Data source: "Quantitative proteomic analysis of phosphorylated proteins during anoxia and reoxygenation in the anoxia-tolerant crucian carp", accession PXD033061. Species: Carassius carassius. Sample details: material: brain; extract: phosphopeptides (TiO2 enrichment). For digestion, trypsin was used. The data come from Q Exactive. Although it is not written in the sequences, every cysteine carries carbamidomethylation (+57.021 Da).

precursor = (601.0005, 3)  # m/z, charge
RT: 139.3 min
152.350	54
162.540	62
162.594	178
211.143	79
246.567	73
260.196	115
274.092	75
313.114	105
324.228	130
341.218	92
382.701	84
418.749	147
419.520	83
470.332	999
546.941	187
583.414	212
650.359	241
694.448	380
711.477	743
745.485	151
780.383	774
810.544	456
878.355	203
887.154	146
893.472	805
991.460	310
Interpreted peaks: 211.143 -> int(PI) | 260.196 -> y2 | 313.114 -> b3-H3PO4 | 324.228 -> int(LPL) | 341.218 -> int(LVQ) | 470.332 -> y4 | 583.414 -> y5 | 694.448 -> y6-NH3 | 711.477 -> y6 | 780.383 -> b7-H3PO4 | 810.544 -> y7 | 878.355 -> b7 | 893.472 -> b8-H3PO4 | 991.460 -> b8
Match: S[+79.9663]QDKPIELVQLPLLK
Assignment confidence: 99%
Modified residues: phosphorylation on S1
Elemental formula: C79H138N19O26P
Calculated monoisotopic mass: 1799.9798 Da
Precursor mass error: -0.1 ppm
Bonds covered: 6 of 14
Precursor neutral mass: 1799.980 Da
Residues the ladder does not order: S1-E7, P12-L13, L14-K15